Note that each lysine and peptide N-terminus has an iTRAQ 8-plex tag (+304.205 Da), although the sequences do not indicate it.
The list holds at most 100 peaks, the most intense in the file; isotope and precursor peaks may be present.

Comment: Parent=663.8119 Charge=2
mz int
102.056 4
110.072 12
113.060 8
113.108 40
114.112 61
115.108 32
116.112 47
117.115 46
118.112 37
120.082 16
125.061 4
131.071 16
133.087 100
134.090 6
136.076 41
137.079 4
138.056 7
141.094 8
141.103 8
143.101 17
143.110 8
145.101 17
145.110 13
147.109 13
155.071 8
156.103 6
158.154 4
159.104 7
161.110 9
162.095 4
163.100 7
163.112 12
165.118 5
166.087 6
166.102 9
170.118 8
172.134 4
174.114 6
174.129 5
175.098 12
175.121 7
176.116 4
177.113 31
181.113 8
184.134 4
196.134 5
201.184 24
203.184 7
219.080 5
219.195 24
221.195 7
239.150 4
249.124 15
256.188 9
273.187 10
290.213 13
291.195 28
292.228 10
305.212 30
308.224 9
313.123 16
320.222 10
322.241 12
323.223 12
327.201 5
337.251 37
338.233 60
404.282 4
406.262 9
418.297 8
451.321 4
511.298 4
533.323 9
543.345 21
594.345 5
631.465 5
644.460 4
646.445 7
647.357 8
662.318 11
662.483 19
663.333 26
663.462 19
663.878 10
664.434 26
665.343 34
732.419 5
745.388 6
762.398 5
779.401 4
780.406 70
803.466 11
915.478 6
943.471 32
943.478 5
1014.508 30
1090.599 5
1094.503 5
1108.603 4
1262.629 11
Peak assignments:
reporter	113.11
reporter	114.11
reporter	115.11
reporter	116.11
reporter	117.12
reporter	118.11
imm. Y	136.08
imm. Y isotope	137.08
y1	166.09
y2-CH4SO	249.12
intact tag	305.21
y2	313.12
b1	406.26
b3	594.35
b5-H2O	762.40
b5	780.41
a6	915.48
b6	943.47
b7	1014.51
Proposed sequence: TSTADYAM[Oxidation]F 99%
Mods: oxidation on M8; Formula: C51[13C]7H87N12[15N]O20S; Precursor error: -1.8 ppm; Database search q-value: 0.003; Protein match: Fibrinogen gamma chain (FGG, P02679); Position in protein: 283-291; Precursor neutral mass: 1325.609 Da; Cleavage: one end was not made by the enzyme

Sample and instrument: The biological material was derived from Homo sapiens. Sample conditions: material: wound scraping; clinical group: neuropathic diabetic foot ulcer. The proteins were cleaved with trypsin. Run on Q Exactive. Multiply charged fragments may be listed at their singly charged m/z, since the data were charge-deconvoluted.